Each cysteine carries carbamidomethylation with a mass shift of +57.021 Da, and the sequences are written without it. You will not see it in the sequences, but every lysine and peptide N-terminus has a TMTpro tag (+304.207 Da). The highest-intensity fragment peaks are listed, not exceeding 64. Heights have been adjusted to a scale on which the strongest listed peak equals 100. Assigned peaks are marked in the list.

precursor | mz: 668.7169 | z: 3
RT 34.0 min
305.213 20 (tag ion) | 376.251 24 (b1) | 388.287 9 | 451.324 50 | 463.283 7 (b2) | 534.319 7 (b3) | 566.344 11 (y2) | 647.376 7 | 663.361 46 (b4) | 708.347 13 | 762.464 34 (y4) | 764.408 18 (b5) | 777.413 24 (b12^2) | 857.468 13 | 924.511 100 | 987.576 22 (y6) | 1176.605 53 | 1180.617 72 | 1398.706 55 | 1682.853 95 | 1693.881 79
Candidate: ASAETPRPQPVDK
Match probability: 0.99
Monoisotopic mass: 2003.1297 Da | Matched intensity: 28% | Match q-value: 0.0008 | From protein: RING finger protein 214 (RNF214, Q8ND24) | Residues: 542-554 | Taxon: Homo sapiens | Order not fixed by the main ion series: P6-R7, P8-Q9, P10-V11

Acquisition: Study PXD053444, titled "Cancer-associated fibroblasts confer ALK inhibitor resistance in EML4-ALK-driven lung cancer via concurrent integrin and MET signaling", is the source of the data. Organism(s): Homo sapiens. Conditions of this sample: run type: fraction series; extract: whole proteome (no phospho-enrichment); tmt channels: vehicle (DMSO) or ALK inhibitor (AL1), monoculture or coculture with fibroblasts, 4 replicates each; fraction: 11. enzyme=trypsin. Spectrometer: Q Exactive.